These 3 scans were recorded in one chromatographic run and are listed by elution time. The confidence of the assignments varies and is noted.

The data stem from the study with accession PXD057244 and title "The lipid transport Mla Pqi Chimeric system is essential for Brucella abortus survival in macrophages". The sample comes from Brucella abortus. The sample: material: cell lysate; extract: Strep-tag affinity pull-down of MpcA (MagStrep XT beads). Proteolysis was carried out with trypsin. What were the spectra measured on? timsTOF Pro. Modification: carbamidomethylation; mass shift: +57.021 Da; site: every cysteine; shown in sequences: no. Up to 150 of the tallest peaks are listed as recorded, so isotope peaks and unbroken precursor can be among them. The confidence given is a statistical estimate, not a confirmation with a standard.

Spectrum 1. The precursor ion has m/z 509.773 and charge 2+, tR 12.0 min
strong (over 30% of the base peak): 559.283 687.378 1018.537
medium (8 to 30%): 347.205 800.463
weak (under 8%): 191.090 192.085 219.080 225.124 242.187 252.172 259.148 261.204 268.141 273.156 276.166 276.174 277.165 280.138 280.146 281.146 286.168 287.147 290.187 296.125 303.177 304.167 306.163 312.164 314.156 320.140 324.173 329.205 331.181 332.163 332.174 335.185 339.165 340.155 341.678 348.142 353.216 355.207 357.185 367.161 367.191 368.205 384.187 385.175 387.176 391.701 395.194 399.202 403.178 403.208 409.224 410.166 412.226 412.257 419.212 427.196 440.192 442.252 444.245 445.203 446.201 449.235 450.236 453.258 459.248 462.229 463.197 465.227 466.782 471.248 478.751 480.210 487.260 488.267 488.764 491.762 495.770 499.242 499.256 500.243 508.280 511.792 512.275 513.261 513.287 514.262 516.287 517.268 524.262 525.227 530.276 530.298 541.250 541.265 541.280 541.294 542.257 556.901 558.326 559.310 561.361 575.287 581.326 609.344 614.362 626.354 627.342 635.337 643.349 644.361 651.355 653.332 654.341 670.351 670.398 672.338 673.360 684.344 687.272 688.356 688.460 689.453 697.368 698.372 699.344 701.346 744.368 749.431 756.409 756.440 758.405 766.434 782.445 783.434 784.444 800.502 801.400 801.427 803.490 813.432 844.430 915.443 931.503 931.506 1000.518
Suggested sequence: no peptide assigned

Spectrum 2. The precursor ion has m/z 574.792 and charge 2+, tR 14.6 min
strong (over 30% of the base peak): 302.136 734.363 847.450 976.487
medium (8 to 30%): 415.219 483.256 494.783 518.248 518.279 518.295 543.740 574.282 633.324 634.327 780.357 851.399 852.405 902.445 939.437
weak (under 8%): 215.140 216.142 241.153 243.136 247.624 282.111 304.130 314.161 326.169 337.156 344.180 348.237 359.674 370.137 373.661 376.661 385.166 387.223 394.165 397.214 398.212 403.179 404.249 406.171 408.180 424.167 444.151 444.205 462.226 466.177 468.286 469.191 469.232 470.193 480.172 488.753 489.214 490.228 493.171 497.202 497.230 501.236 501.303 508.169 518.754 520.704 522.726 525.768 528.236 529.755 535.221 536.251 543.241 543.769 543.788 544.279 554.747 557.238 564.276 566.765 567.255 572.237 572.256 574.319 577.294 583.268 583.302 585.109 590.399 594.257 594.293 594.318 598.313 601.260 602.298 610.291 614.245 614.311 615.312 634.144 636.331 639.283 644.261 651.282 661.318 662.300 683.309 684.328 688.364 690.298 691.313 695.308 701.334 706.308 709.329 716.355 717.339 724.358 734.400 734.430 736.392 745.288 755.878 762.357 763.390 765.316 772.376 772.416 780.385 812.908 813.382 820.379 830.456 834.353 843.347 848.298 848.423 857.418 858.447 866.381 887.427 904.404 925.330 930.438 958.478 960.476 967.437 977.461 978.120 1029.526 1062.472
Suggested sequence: unknown

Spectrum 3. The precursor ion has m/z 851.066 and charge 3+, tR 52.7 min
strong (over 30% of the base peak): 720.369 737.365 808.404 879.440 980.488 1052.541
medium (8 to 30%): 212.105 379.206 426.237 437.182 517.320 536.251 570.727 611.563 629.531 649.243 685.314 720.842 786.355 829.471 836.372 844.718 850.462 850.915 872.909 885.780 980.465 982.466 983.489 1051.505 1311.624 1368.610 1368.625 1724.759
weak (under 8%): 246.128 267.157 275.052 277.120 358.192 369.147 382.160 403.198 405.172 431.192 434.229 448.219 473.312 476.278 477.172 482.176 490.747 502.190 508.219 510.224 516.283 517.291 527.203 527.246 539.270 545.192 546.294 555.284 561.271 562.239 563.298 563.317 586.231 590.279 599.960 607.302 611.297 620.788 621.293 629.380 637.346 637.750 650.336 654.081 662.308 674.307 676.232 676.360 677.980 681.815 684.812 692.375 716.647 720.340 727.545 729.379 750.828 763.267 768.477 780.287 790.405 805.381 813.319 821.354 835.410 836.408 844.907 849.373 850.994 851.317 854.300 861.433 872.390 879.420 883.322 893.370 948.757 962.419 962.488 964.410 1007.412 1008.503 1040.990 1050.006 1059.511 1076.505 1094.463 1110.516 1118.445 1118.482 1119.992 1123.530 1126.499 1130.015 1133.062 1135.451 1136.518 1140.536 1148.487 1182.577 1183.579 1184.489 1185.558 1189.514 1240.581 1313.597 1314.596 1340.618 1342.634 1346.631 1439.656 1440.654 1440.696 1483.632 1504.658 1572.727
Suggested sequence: no confident match